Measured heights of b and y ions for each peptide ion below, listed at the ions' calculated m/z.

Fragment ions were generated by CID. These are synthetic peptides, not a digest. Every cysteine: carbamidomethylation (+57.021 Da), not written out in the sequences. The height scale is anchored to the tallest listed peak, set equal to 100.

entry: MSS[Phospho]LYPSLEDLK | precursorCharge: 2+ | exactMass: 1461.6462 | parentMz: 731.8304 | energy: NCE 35
Peak m/z, Height %, annotation
260.197, 3, y2
375.224, 2, y3
386.078, 1, b3
401.221, 15, y7++
482.753, 2, y8++
499.162, 2, b4
504.266, 4, y4
617.350, 4, y5
662.226, 11, b5
666.310, 3, y11++
704.383, 8, y6
801.435, 100, y7
964.499, 26, y8
1077.583, 2, y9
1203.464, 2, b10
1244.581, 3, y10
END

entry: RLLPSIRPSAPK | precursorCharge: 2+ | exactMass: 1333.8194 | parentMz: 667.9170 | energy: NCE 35
Peak m/z, Height %, annotation
244.166, 27, y2
270.192, 10, b2
315.203, 9, y3
328.198, 3, y6++
340.726, 10, b6++
383.277, 13, b3
384.740, 10, y7++
402.235, 12, y4
418.777, 37, b7++
428.256, 3, y8++
467.303, 10, b8++
476.782, 19, y9++
480.329, 9, b4
499.287, 66, y5
510.819, 90, b9++
533.324, 21, y10++
546.338, 100, b10++
567.361, 16, b5
589.866, 13, y11++
594.864, 63, b11++
655.389, 19, y6
680.445, 10, b6
768.473, 13, y7
836.547, 49, b7
855.505, 13, y8
933.599, 9, b8
952.557, 60, y9
1020.631, 3, b9
1065.641, 25, y10
1091.668, 4, b10
1178.726, 46, y11
1188.721, 33, b11
END

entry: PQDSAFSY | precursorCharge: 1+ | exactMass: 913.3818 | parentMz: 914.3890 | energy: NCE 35
Peak m/z, Height %, annotation
269.113, 1, y2
341.146, 100, b3
416.182, 4, y3
428.178, 28, b4
487.219, 2, y4
499.215, 34, b5
574.251, 2, y5
646.283, 92, b6
689.278, 7, y6
733.315, 55, b7
817.336, 4, y7
END

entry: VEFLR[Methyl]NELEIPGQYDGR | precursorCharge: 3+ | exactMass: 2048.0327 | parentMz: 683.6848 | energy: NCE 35
Peak m/z, Height %, annotation
232.140, 3, y2
396.685, 64, y7++
453.227, 11, y8++
508.282, 6, b8++
510.231, 4, y4
517.749, 1, y9++
572.803, 28, b9++
629.346, 58, b10++
638.289, 3, y5
695.311, 9, y6
770.412, 4, b13++
792.363, 100, y7
851.944, 1, b14++
902.473, 1, b7
905.448, 3, y8
909.457, 2, b15++
910.968, 2, y15++
1015.557, 2, b8
1034.490, 4, y9
1144.600, 12, b9
1257.684, 21, b10
END

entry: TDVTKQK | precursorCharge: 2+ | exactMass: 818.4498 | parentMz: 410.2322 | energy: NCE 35
Peak m/z, Height %, annotation
147.113, 8, y1
217.082, 50, b2
275.171, 10, y2
302.195, 70, y5++
316.150, 16, b3
337.179, 1, b6++
359.708, 30, y6++
403.266, 29, y3
417.198, 5, b4
504.314, 74, y4
545.293, 4, b5
603.382, 100, y5
673.352, 12, b6
718.409, 7, y6
END